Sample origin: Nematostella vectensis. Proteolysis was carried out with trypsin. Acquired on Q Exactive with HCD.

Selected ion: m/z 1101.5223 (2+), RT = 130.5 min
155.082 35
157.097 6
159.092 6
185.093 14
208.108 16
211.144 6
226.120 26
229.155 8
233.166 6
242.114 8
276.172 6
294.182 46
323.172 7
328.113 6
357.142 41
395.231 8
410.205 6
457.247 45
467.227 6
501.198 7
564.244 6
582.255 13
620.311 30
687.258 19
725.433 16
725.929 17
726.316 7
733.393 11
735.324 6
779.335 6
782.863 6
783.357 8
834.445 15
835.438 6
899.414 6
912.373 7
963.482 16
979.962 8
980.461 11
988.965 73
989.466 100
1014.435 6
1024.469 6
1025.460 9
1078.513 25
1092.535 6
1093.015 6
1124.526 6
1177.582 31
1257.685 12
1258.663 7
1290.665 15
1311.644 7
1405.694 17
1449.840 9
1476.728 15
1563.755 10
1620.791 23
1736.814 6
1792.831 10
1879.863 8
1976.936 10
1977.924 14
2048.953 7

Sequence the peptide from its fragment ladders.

The precursor's neutral mass is 2201.030 Da, given m/z 1101.5223 and charge 2+.

y ions in order from the C-terminus, measured from water plus a proton (19.018):
y2 294.182: +275.164 = possibly F + K
y3 457.247: +163.065 = Y
y4 620.311: +163.064 = Y
y5 733.393: +113.082 = L/I
y6 834.445: +101.052 = T
y7 963.482: +129.037 = E
y8 1078.513: +115.031 = D
y9 1177.582: +99.069 = V
y10 1290.665: +113.083 = L/I
y11 1405.694: +115.029 = D
y12 1476.728: +71.034 = A
y13 1563.755: +87.027 = S
y14 1620.791: +57.036 = G
y16 1792.831: +172.040 = possibly D + G
y17 1879.863: +87.032 = S
Mass difference, last y ion to MH+: 322.17 = a gap (residues unknown)

b series, N-terminal residue first, counted from a proton (1.007):
b2 155.082: +154.075 = possibly G + P
b3 226.120: +71.038 = A
b4 323.172: +97.052 = P
b5 410.205: +87.033 = S
b6 467.227: +57.022 = G
b7 582.255: +115.028 = D
b9 726.316: +144.061 = possibly G + S
b11 912.373: +186.057 = possibly A + D, or E + G
b12 1025.460: +113.087 = L/I
b13 1124.526: +99.066 = V

Sequence with mass gaps: [154.075 Da]APSGDGSADLVDETLYY[275.164 Da]. Read L as L or I.

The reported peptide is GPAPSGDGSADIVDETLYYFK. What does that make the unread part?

154.075 = GP (calculated 154.074)
275.164 = FK (calculated 275.163)
Whole peptide: calculated 2201.016 Da, measured 2201.030.

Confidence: confident, 99%
Peak assignments: 155.08 (b2), 157.10 (internal PS-CO), 185.09 (internal PS), 208.11 (b3-H2O), 226.12 (b3), 242.11 (internal PSG), 276.17 (y2-H2O), 294.18 (y2), 323.17 (b4), 357.14 (internal PSGD), 410.21 (b5), 457.25 (y3), 467.23 (b6), 501.20 (internal PSGDGS), 564.24 (b7-H2O), 582.26 (b7), 620.31 (y4), 726.32 (b9), 733.39 (y5), 779.34 (b10-H2O), 834.45 (y6), 912.37 (b11), 963.48 (y7), 979.96 (y18-H2O^2+), 980.46 (y18-NH3^2+), 988.97 (y18^2+), 989.47 (y18^2+ 13C), 1025.46 (b12), 1078.51 (y8), 1093.02 (precursor-NH3^2+), 1124.53 (b13), 1177.58 (y9), 1290.67 (y10), 1405.69 (y11), 1476.73 (y12), 1563.76 (y13), 1620.79 (y14), 1792.83 (y16), 1879.86 (y17), 1976.94 (y18), 1977.92 (y18 13C)